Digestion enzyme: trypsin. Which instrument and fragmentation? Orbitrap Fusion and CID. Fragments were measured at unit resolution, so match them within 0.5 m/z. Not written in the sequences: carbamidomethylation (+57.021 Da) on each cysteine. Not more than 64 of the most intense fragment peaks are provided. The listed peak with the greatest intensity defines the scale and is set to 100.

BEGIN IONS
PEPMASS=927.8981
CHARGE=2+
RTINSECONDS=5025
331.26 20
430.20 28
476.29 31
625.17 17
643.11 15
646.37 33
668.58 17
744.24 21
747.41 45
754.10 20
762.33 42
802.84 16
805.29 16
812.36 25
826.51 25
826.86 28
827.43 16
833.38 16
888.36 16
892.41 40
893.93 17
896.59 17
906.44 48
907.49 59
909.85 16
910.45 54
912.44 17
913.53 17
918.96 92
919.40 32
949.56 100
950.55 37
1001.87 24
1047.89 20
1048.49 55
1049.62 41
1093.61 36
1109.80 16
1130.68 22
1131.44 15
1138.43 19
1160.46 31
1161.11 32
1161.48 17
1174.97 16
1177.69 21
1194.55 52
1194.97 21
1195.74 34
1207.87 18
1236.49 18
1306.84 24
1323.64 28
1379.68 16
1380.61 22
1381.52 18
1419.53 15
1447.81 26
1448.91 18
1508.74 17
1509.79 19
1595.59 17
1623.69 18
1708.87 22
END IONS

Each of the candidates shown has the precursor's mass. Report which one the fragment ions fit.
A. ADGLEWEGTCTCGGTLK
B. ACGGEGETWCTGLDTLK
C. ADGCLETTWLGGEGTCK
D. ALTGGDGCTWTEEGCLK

B, ACGGEGETWCTGLDTLK.

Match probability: 99%
Peak labels: 476.29 [y4+], 646.37 [y6+], 744.24 [b8-H2O+], 747.41 [y7+], 762.33 [b8+], 812.36 [y15++], 892.41 [y16++], 907.49 [y8+], 918.96 [parent-H2O++], 1093.61 [y9+], 1194.55 [y10+], 1323.64 [y11+], 1379.68 [b13+], 1380.61 [y12+], 1381.52 [y12+ isotope], 1509.79 [y13+], 1595.59 [b15+], 1623.69 [y15+]